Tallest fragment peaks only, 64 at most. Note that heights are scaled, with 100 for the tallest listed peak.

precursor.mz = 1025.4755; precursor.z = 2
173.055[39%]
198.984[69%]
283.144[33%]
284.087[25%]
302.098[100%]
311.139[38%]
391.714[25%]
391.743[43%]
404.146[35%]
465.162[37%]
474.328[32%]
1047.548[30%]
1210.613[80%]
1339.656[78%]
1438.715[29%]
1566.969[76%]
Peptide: DGEYFVEYD(-18.01)GGNTFTILK
Probability correct: 25%
Alternative assignments: DGEYFVEYDGGNT(-18.01)FTILK - 10%
The peaks do not settle the modification site.
Peaks accounted for for the first candidate: 173.06 [b(2)], 283.14 [int YF-CO], 284.09 [b(3)-H2O], 302.10 [b(3)], 311.14 [int YF], 465.16 [b(4)], 474.33 [y(4)], 1047.55 [y(10)], 1210.61 [y(11)], 1339.66 [y(12)], 1438.72 [y(13)]

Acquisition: Biological source: Rattus norvegicus. Recorded for this sample: method: nanoLC-MS/MS, data-dependent acquisition, label-free. enzyme=trypsin.